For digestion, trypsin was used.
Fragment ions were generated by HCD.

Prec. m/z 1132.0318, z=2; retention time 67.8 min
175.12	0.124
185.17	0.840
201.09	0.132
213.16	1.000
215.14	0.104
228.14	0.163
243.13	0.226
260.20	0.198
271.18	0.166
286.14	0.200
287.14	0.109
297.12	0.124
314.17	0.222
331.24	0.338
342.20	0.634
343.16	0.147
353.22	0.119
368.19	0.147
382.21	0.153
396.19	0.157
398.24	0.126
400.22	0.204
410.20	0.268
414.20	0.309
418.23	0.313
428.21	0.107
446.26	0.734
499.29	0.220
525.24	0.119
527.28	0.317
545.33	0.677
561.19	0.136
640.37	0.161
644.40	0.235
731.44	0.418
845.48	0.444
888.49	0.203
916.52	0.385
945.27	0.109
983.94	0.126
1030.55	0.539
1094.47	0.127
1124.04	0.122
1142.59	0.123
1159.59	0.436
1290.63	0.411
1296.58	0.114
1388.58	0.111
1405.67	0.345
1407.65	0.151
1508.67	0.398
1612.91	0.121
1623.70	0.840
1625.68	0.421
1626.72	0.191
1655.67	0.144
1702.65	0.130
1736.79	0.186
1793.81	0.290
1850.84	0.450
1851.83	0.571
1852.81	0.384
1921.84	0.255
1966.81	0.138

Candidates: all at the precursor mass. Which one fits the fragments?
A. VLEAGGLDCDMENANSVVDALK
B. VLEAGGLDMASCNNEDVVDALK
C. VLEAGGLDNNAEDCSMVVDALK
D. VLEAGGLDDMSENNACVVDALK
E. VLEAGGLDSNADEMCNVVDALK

A, that is, VLEAGGLDCDMENANSVVDALK. How many b and y ions match? 22 for A, 15 for B, 15 for C, 15 for D and 15 for E.

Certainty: 0.99
Fragment ions: 185.17: a2, 201.09: int(EA), 213.16: b2, 215.14: int(LE-CO), 228.14: int(GGL), 243.13: int(LE), 260.20: y2, 286.14: int(GLD), 314.17: int(LEA), 331.24: y3, 342.20: b3, 343.16: int(GGLD), 400.22: int(NSVV), 446.26: y4, 499.29: a6, 527.28: b6, 545.33: y5, 640.37: b7, 644.40: y6, 731.44: y7, 845.48: y8, 916.52: y9, 1030.55: y10, 1159.59: y11, 1290.63: y12, 1405.67: y13, 1508.67: y14, 1623.70: y15, 1736.79: y16, 1793.81: y17, 1850.84: y18, 1851.83: y18 iso1, 1921.84: y19